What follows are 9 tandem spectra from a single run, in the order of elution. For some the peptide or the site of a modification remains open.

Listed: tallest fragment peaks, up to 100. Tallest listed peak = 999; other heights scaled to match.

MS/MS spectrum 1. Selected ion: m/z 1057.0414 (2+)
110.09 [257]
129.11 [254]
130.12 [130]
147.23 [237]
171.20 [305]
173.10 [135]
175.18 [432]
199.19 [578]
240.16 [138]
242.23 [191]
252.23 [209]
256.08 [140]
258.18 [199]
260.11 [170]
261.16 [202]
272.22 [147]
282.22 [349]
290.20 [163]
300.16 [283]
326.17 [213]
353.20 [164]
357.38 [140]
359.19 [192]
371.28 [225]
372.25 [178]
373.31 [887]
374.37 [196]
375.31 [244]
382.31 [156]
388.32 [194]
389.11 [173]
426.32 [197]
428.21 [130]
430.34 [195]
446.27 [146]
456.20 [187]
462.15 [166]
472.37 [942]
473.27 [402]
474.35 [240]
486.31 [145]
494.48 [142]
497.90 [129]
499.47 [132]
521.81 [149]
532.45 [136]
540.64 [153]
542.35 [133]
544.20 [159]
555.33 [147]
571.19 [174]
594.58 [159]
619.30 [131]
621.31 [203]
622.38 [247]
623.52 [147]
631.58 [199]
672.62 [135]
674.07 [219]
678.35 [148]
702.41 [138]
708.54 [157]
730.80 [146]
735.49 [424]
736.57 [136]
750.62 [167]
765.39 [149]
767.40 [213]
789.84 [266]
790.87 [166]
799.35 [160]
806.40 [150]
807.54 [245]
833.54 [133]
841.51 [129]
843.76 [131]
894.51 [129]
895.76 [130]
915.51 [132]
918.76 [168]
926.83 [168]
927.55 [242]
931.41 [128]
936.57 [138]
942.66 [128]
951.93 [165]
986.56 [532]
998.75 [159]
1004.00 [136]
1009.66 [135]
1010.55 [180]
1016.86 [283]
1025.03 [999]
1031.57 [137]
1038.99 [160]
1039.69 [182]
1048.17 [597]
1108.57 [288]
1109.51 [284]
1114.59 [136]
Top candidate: KLENHLAEM[Oxidation]VTQANEQLK via the M+1 peak
Assignment confidence: probable, 90%
Not ruled out: KLENHLSEMVTQANEQLK via the M+1 peak (unlikely, 5%)
Residues the ladder does not order: K1-L2, N4-H5, E8-V10, T11-Q12, N14-E15
Interpreted peaks for the first candidate:
- 110.09: imm. H
- 129.11: y1-H2O
- 147.23: y1
- 242.23: b2
- 260.11: y2
- 353.20: b3-H2O
- 371.28: b3
- 388.32: y3
- 622.38: b5
- 631.58: y5
- 702.41: y6
- 735.49: b6
- 736.57: b6 isotope
- 806.40: b7
- 931.41: y8

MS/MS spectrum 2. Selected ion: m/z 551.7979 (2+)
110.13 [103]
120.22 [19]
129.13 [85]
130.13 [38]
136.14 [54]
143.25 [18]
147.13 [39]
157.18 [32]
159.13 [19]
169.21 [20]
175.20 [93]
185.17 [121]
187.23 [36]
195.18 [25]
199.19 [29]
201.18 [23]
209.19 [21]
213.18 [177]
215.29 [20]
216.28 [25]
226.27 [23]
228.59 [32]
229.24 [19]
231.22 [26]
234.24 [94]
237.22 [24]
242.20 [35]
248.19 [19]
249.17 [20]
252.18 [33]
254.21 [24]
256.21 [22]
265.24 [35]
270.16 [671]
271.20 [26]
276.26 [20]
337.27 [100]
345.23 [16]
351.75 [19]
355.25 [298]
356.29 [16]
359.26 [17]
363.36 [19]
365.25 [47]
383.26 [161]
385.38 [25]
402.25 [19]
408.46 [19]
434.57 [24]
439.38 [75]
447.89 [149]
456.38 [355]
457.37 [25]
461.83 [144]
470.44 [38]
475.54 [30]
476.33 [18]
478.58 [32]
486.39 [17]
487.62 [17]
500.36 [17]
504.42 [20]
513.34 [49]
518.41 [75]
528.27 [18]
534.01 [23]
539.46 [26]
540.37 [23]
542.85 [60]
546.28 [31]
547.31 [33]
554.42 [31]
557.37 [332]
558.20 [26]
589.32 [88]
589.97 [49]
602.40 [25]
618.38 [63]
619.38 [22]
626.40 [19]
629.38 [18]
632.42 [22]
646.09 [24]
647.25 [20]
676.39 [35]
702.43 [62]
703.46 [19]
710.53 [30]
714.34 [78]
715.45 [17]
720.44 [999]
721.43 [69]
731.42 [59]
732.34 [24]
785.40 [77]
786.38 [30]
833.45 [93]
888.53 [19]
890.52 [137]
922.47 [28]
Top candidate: [Delta:H(2)C(2)]-EGGIYTPALR
Assignment confidence: probable, 85%
Not ruled out: anything else (unlikely, 15%)
Residues the ladder does not order: E1-G2, P7-L9
Interpreted peaks:
- 136.14: imm. Y
- 157.18: y1-H2O
- 175.20: y1
- 185.17: a2
- 195.18: b2-H2O
- 213.18: b2
- 242.20: a3
- 252.18: b3-H2O
- 270.16: b3
- 355.25: a4
- 365.25: b4-H2O
- 383.26: b4
- 439.38: y4-NH3
- 456.38: y4
- 457.37: y4 isotope
- 539.46: y5-H2O
- 546.28: b5
- 557.37: y5
- 558.20: y5 isotope
- 702.43: y6-H2O
- 720.44: y6
- 721.43: y6 isotope
- 833.45: y7
- 890.52: y8

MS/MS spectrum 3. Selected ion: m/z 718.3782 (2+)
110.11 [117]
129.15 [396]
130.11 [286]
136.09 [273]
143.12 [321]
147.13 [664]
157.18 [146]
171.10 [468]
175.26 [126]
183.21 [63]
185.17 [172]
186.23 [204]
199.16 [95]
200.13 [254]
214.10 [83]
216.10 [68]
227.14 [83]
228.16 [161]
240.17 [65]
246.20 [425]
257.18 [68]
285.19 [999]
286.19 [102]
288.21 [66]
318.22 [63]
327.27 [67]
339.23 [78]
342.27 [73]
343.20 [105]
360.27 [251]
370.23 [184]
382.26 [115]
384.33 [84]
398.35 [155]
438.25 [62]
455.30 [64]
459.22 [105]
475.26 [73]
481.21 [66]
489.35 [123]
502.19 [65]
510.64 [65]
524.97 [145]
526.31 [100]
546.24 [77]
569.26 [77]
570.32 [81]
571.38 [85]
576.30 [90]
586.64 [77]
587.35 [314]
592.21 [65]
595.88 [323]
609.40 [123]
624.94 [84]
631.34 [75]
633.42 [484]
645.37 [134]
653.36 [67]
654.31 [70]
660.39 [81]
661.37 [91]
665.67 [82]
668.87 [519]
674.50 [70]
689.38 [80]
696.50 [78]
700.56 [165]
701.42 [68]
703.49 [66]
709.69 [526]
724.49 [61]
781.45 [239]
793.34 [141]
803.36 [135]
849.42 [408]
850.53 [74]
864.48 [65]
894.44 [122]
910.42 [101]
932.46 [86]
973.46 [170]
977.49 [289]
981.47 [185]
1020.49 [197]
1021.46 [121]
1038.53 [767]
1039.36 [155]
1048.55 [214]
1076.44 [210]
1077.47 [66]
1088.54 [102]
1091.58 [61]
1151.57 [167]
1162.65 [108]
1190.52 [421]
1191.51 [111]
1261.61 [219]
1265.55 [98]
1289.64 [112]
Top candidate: VANLGSLGDQVNVK plus a sodium ion in place of a proton (+21.982 Da), site not determined
Assignment confidence: probable, 90%
Interpreted peaks:
- 129.15: y1-H2O
- 143.12: a2
- 147.13: y1
- 171.10: b2
- 228.16: y2-H2O
- 246.20: y2
- 257.18: a3
- 285.19: b3
- 342.27: y3-H2O
- 343.20: y3-NH3
- 360.27: y3
- 370.23: a4
- 398.35: b4
- 438.25: b5-NH3
- 455.30: b5
- 459.22: y4
- 569.26: y5-H2O
- 570.32: y5-NH3
- 576.30: y11^2+
- 587.35: y5
- 633.42: y12^2+
- 668.87: y13^2+
- 709.69: precursor-H2O^2+
- 724.49: y6
- 781.45: y7
- 849.42: b9
- 850.53: b9 isotope
- 894.44: y8
- 977.49: b10
- 981.47: y9
- 1020.49: y10-H2O
- 1038.53: y10
- 1039.36: y10 isotope
- 1048.55: a11
- 1076.44: b11
- 1077.47: b11 isotope
- 1151.57: y11
- 1190.52: b12
- 1191.51: b12 isotope
- 1265.55: y12
- 1289.64: b13

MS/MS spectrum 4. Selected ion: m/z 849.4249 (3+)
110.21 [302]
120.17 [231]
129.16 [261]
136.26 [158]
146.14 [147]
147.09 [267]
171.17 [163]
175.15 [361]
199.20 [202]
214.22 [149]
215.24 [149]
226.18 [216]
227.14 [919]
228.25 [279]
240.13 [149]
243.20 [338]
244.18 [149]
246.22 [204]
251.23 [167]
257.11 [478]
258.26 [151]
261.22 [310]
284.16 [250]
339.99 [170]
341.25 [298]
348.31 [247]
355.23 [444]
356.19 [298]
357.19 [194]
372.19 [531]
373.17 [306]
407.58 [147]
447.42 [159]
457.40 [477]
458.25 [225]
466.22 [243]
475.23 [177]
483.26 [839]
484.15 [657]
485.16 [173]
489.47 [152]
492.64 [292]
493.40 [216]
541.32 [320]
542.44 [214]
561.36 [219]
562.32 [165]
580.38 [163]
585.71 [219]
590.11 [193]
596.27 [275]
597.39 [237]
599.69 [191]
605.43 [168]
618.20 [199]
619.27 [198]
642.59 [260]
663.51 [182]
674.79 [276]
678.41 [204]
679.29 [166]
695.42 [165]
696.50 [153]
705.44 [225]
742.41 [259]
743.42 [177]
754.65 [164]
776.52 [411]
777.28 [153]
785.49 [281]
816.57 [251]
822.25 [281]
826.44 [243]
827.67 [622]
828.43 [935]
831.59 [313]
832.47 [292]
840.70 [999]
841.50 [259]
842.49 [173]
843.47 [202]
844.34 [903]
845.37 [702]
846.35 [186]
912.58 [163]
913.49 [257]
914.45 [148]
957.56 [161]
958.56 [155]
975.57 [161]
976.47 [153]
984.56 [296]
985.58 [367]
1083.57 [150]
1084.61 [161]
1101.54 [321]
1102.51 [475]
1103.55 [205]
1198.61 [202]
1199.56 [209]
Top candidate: SPRPQEFAAVDLGSNSFHM[Oxidation]VIAR via the M+1 peak
Assignment confidence: probable, 95%
Residues the ladder does not order: S1-E6, F7-A8, L12-N15, S16-F17, M19-I21
Interpreted peaks:
- 110.21: imm. H
- 120.17: imm. F
- 175.15: y1
- 246.22: y2
- 341.25: b3 or y3-H2O
- 348.31: b6^2+
- 457.40: b8^2+
- 605.43: y5
- 695.42: b6
- 742.41: y6
- 776.52: b15-H2O^2+
- 785.49: b15^2+
- 913.49: b8
- 914.45: b8 isotope
- 984.56: b9
- 1083.57: b10
- 1198.61: b11

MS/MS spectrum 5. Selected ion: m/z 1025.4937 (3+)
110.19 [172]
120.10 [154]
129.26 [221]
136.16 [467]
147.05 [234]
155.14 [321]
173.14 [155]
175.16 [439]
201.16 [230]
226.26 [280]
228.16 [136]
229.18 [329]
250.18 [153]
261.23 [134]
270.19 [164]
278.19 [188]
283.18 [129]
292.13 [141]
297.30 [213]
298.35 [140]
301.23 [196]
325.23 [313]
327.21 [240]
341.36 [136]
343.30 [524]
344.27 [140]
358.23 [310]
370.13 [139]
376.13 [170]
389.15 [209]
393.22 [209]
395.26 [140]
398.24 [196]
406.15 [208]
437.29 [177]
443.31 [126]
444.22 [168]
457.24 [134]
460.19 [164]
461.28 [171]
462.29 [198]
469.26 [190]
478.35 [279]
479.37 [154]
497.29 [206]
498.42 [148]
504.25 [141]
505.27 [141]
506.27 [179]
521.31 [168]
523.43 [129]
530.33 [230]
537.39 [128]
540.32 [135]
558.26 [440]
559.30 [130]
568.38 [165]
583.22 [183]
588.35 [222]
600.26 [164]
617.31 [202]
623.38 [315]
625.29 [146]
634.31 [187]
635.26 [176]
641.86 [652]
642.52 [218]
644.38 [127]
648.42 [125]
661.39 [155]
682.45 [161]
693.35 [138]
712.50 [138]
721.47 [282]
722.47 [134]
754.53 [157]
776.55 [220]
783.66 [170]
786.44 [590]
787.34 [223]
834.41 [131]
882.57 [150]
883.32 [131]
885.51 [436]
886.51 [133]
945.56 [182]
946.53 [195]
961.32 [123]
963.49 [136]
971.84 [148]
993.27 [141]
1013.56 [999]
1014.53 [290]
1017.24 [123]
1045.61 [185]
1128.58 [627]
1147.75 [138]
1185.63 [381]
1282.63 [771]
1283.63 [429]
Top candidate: IDDYQLYSLGHYPGAVPGN[Deamidated]GAVYGEVYR
Assignment confidence: likely, 75%
Not ruled out: anything else (unlikely, 25%)
Interpreted peaks:
- 110.19: imm. H
- 136.16: imm. Y
- 175.16: y1
- 201.16: a2
- 229.18: b2
- 437.29: y3
- 443.31: y7^2+
- 617.31: b5-H2O
- 623.38: y5
- 641.86: y12^2+
- 783.66: b13^2+
- 786.44: y6
- 787.34: y6 isotope
- 885.51: y7
- 886.51: y7 isotope
- 1013.56: y9
- 1014.53: y9 isotope
- 1128.58: y10
- 1185.63: y11
- 1282.63: y12
- 1283.63: y12 isotope

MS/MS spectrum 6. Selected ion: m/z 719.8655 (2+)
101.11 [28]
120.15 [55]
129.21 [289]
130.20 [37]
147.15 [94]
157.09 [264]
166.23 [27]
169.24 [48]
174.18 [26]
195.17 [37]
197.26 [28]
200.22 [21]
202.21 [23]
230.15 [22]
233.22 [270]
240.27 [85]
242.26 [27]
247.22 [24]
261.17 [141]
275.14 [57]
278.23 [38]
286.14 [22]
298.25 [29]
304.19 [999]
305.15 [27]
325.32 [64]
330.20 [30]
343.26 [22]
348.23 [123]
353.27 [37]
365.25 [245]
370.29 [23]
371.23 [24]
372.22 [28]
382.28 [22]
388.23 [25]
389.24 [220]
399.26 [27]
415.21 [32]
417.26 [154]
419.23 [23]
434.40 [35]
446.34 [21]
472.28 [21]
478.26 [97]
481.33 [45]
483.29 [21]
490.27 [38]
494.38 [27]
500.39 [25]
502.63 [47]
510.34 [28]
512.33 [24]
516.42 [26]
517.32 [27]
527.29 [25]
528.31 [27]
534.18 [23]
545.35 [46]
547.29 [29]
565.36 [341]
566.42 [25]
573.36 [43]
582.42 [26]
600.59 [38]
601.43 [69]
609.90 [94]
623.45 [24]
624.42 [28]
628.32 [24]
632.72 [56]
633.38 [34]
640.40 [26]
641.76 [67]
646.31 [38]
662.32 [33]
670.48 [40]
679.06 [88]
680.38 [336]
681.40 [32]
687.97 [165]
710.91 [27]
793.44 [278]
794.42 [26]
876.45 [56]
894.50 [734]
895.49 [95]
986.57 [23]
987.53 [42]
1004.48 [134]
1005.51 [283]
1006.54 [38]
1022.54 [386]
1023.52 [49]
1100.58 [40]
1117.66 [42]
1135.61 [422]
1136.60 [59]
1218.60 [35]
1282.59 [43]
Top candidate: GVM[Oxidation]LQTLDSLW[Dioxidation]K
Assignment confidence: probable, 90%
Residues the ladder does not order: G1-V2
Interpreted peaks:
- 129.21: a2 or y1-H2O
- 147.15: y1
- 157.09: b2
- 286.14: b3-H2O
- 304.19: b3
- 348.23: y2-NH3
- 365.25: y2
- 389.24: a4
- 399.26: b4-H2O
- 417.26: b4
- 478.26: y3
- 517.32: a5
- 527.29: b5-H2O
- 528.31: b5-NH3
- 545.35: b5
- 547.29: y4-H2O
- 565.36: y4
- 566.42: y4 isotope
- 628.32: b6-H2O
- 646.31: b6
- 662.32: y5-H2O
- 680.38: y5
- 681.40: y5 isotope
- 793.44: y6
- 794.42: y6 isotope
- 876.45: y7-H2O
- 894.50: y7
- 895.49: y7 isotope
- 1004.48: y8-H2O
- 1005.51: y8-NH3
- 1006.54: y8-NH3 isotope
- 1022.54: y8
- 1023.52: y8 isotope
- 1117.66: y9-H2O
- 1135.61: y9
- 1136.60: y9 isotope
- 1282.59: y10

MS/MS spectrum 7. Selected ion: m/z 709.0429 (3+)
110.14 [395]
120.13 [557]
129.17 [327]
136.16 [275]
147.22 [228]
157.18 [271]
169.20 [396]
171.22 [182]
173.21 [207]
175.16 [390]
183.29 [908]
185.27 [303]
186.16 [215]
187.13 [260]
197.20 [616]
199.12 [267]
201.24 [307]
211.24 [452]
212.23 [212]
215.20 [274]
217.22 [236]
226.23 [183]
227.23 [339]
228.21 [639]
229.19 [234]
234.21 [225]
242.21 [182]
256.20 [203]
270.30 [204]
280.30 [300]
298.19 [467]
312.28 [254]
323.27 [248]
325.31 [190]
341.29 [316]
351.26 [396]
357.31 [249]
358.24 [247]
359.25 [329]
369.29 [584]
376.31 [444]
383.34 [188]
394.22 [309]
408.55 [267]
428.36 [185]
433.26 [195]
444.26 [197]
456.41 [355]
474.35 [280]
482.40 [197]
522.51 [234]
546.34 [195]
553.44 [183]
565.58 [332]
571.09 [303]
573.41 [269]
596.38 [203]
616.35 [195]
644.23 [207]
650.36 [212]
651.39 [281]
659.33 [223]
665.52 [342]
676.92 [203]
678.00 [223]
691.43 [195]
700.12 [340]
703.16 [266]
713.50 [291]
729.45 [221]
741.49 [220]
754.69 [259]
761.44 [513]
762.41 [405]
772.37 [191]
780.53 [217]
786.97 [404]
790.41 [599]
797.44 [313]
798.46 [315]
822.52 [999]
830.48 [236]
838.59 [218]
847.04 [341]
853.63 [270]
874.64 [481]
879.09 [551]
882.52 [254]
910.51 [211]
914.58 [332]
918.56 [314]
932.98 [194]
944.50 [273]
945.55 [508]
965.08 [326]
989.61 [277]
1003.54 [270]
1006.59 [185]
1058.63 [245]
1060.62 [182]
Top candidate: [Delta:H(2)C(2)]-LGTALAM[Oxidation]AVDHEIGMVSLVR
Assignment confidence: probable, 85%
Not ruled out: anything else (unlikely, 15%)
Residues the ladder does not order: L1-G2, V9-D10, G14-M15, S17-V19
Interpreted peaks:
- 110.14: imm. H
- 157.18: y1-H2O
- 169.20: a2
- 175.16: y1
- 197.20: b2
- 256.20: y2-H2O
- 270.30: a3
- 298.19: b3
- 369.29: b4
- 474.35: y4
- 482.40: b5
- 553.44: b6
- 571.09: y10^2+
- 573.41: y5
- 678.00: y12^2+
- 713.50: y13^2+
- 761.44: y7
- 786.97: y14^2+
- 822.52: y15^2+
- 874.64: y8
- 879.09: y16^2+
- 914.58: y17^2+
- 965.08: y18^2+
- 1003.54: y9

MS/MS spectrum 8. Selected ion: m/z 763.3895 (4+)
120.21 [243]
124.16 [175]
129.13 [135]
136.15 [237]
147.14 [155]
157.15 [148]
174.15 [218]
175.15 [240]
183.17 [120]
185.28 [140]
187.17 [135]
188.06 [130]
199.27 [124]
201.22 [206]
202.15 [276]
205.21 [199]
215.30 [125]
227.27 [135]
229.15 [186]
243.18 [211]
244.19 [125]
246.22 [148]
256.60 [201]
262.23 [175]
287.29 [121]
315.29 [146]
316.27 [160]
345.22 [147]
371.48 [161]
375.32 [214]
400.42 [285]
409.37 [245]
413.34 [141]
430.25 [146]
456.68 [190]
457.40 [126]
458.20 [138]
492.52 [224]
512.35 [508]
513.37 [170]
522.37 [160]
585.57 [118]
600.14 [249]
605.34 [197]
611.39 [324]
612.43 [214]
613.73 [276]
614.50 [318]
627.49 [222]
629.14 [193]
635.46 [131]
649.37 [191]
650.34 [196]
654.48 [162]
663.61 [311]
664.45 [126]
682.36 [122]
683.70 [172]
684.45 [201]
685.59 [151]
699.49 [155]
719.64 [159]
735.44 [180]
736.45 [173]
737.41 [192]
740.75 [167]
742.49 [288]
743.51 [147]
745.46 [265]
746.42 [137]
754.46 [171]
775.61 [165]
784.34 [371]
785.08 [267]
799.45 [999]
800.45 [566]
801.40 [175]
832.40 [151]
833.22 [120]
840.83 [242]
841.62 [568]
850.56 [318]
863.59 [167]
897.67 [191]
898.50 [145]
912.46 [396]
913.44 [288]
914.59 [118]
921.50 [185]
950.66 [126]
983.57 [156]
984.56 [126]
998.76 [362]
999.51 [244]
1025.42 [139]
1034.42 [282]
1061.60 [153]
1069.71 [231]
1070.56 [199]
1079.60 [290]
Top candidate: NSLDSVSDRDHVLELLSDAAIGMVHLSR via the M+1 peak
Assignment confidence: confident, 99%
Residues the ladder does not order: N1-S2, S5-V12, L13-E14, S17-D18
Interpreted peaks:
- 157.15: y1-H2O
- 174.15: a2
- 175.15: y1
- 202.15: b2
- 262.23: y2
- 315.29: b3
- 375.32: y3
- 430.25: b4
- 512.35: y4
- 513.37: y4 isotope
- 611.39: y5
- 663.61: b12^2+
- 742.49: y6
- 743.51: y6 isotope
- 784.34: b14^2+
- 799.45: y7
- 800.45: y7 isotope
- 897.67: b16^2+
- 912.46: y8 or y17^2+
- 983.57: y9
- 998.76: b18^2+
- 1069.71: b20^2+

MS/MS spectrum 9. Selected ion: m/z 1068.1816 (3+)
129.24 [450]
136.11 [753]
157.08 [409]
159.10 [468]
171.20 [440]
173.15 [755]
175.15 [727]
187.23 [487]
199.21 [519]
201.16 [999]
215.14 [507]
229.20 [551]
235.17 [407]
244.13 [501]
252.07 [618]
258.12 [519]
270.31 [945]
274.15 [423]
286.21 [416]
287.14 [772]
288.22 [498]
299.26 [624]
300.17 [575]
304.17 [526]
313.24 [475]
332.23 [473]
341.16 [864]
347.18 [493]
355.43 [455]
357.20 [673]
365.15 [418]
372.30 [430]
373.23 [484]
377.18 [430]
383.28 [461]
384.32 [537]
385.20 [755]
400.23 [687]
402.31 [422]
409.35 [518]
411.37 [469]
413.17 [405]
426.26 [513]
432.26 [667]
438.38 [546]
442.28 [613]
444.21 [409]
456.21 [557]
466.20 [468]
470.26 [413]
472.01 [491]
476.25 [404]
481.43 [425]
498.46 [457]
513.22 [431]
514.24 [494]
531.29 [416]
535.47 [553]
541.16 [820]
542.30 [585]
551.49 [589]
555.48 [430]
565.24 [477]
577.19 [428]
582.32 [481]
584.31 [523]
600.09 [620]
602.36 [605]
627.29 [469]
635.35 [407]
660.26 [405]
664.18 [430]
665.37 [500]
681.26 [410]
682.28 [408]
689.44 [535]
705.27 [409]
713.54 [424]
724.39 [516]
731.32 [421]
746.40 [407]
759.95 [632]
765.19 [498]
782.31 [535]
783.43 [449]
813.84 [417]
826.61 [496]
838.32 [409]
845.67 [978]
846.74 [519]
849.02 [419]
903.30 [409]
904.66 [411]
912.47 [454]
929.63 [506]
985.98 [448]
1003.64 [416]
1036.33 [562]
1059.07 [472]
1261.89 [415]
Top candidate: SLSAQLINEAQN[Deamidated]ELELSQGSEDNEGIKER
Assignment confidence: unlikely, 20%
Not ruled out: SLSAQLINEAQNELELSQGSEDN[Deamidated]EGIKER (unlikely, 20%); SLSAQLINEAQNELELSQ[Deamidated]GSEDNEGIKER (unlikely, 15%); SLSAQLIN[Deamidated]EAQNELELSQGSEDNEGIKER (unlikely, 15%); anything else (unlikely, 30%)
Interpreted peaks for the first candidate:
- 157.08: y1-H2O
- 173.15: a2
- 175.15: y1
- 201.16: b2
- 304.17: y2
- 432.26: y3
- 602.36: y5
- 731.32: y6

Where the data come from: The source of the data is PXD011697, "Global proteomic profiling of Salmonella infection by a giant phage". Sample details: organism: Salmonella enterica serovar Typhimurium; material: cells; medium: M9CA medium with glucose. Protein cleavage by trypsin. The peptides were measured on Orbitrap Fusion Lumos. Fragments were measured at unit resolution, so match them within 0.5 m/z.